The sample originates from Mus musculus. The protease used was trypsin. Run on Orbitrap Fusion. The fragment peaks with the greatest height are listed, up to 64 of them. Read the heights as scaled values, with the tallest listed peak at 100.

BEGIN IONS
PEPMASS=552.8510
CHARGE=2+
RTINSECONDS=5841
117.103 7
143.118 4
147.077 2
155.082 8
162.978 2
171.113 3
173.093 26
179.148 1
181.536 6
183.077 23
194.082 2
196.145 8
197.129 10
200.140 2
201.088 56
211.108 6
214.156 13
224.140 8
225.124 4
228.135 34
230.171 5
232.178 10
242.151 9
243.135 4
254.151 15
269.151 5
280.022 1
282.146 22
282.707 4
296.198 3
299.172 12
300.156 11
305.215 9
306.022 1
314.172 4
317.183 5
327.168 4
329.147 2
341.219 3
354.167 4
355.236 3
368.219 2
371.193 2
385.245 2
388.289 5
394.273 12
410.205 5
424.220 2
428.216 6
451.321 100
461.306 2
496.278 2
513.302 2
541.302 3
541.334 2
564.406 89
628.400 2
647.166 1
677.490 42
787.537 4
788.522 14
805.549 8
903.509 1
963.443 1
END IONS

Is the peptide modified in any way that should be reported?
Yes, a TMTpro tag on K7.

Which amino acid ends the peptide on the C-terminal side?
K = lysine.

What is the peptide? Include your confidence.
EAVQLLK[TMTpro]
Certainty: very strong
Runners-up: -

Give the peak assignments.
AV-CO internal (143.12) | AV internal (171.11) | a2 (173.09) | b2-H2O (183.08) | VQ-CO internal (200.14) | b2 (201.09) | QL-CO internal (214.16) | VQ internal (228.14) | QL internal (242.15) | b3-H2O (282.15) | AVQ internal (299.17) | b3 (300.16) | cleaved tag (305.22) | VQL internal (341.22) | QLL internal (355.24) | b4-H2O (410.21) | b4 (428.22) | y1 (451.32) | a5 (513.30) | b5 (541.30) | y2 (564.41) | y3 (677.49) | y4-H2O (787.54) | y4-NH3 (788.52) | y4 (805.55)